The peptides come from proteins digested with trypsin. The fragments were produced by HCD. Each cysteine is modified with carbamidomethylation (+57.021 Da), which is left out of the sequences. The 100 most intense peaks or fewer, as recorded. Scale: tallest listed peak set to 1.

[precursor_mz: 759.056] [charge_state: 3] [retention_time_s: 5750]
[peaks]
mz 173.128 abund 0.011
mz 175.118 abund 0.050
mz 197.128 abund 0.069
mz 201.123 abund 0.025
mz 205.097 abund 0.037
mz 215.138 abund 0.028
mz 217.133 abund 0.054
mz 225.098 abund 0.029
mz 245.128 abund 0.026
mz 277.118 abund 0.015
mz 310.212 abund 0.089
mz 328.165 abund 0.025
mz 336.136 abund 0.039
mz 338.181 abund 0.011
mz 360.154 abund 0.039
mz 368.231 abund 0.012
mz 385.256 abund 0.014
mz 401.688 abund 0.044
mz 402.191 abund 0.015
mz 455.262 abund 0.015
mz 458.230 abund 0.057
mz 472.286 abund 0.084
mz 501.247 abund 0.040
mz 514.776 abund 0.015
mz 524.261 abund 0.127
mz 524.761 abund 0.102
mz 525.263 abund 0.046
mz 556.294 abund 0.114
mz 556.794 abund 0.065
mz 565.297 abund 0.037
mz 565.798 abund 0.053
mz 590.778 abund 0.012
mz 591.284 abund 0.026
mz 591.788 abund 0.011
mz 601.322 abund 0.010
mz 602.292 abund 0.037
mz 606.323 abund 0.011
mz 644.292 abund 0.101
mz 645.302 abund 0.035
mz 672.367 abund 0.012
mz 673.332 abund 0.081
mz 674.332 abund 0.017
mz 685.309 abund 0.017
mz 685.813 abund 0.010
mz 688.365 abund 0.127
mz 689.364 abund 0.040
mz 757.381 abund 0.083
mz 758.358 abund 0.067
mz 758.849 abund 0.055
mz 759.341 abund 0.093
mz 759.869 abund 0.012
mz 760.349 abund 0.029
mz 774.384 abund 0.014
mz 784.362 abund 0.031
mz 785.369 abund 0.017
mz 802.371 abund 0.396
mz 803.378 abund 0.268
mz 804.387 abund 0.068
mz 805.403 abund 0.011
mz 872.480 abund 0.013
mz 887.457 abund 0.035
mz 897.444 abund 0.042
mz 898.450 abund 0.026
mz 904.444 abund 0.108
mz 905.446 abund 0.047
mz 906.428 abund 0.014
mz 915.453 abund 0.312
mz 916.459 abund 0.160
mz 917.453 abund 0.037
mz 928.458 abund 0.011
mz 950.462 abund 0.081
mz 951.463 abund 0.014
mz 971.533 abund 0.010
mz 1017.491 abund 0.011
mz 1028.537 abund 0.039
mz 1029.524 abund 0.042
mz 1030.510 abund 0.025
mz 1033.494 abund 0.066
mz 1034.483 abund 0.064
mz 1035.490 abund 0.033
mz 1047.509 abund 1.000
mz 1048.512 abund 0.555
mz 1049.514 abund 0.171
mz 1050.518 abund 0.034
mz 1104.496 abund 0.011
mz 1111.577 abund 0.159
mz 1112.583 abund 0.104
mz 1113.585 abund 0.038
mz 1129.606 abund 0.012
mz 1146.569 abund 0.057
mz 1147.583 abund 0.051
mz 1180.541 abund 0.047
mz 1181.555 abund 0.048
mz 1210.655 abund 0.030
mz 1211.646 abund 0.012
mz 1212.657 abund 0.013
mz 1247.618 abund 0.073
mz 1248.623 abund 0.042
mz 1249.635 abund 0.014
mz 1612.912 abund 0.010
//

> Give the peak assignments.
175.118: y1 +R, 385.256: y3 +PI, 472.286: y4 +S, 601.322: y5 +E, 688.365: y6 +S, 950.462: y8 +FD, 1047.509: y9 +P, 524.261: y9²⁺, 1146.569: y10 +V, 1247.618: y11 +T, 225.098: b2 +HS, 338.181: b3 +L, 501.247: b4 +Y, 602.292: b5 +T, 673.332: b6 +A, 802.371: b7 +E, 401.688: b7²⁺, 915.453: b8 +L, 458.230: b8²⁺, 1028.537: b9 +I, 514.776: b9²⁺, 1129.606: b10 +T, 565.297: b10²⁺, 368.231: y3-NH3, 455.262: y4-NH3, 328.165: b6-H2O²⁺, 784.362: b7-H2O, 897.444: b8-H2O, 1111.577: b10-H2O, 556.294: b10-H2O²⁺, 1210.655: b11-H2O, 887.457: a8, 173.128: SL-CO internal, 197.128: VP internal, 201.123: SL internal, 215.138: IT internal, 217.133: PF-CO internal, 245.128: PF internal, 360.154: PFD internal, 402.191: b7²⁺+i, 524.761: y9²⁺+i, 525.263: y9²⁺+2i, 556.794: b10-H2O²⁺+i, 674.332: b6+i, 689.364: y6+i, 785.369: b7-H2O+i, 803.378: b7+i, 804.387: b7+2i, 898.450: b8-H2O+i, 916.459: b8+i, 951.463: y8+i, 1048.512: y9+i, 1049.514: y9+2i, 1050.518: y9+3i, 1112.583: b10-H2O+i, 1113.585: b10-H2O+2i, 1248.623: y11+i, 1249.635: y11+2i

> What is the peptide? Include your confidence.
1. HSLYTAELITVPFDSESPIR - almost certain

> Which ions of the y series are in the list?
y1, y3, y4, y5, y6, y8, y9, y10 and y11.

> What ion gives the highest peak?
The m/z 1047.509 peak is y9, meaning the last 9 residues (PFDSESPIR), charge 1+.

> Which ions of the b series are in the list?
b2, b3, b4, b5, b6, b7, b8, b9 and b10.

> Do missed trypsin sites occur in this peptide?
The peptide contains none.